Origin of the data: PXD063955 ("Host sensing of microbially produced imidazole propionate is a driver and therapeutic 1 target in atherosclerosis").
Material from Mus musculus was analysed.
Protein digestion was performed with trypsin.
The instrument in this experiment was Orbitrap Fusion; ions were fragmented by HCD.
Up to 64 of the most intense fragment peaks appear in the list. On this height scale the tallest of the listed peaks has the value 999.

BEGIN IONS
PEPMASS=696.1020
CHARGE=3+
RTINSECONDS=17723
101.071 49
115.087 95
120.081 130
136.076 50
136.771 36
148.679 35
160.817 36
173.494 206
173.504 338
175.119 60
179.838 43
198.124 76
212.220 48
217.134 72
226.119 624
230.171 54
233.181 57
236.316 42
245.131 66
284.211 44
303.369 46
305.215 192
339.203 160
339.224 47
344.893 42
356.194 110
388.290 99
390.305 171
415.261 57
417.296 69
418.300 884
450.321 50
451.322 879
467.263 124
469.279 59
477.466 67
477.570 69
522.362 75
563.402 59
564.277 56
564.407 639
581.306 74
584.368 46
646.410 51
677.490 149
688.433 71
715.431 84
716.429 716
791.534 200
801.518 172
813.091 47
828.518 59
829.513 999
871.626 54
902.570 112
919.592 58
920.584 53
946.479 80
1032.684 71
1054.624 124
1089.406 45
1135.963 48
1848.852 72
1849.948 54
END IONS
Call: (+304.21)-LPSNLPQLQNLIK(+304.21) - 99%
Mods: a TMTpro tag on the N-terminus and a TMTpro tag on K13
Calculated mass: 2085.2807 Da
Error: +1.7 ppm
Backbone bonds with an ion: 9 of 12
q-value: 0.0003
Precursor neutral mass: 2085.284 Da
Marked peaks:
b5	829.513
b1	418.300
y1	451.322
b4	716.429
y2	564.407
int PQ	226.119
y4	791.534
cleaved tag	305.215
a5	801.518
a1	390.305
int LPQ	339.203
y3	677.490
b7	1054.624
int PQLQ	467.263
y5-NH3	902.570
int LQN	356.194
int PQ-CO	198.124
int PQLQN	581.306
y6	1032.684
a4	688.433
int LQNL	469.279
y5	919.592
imm(Q)	101.071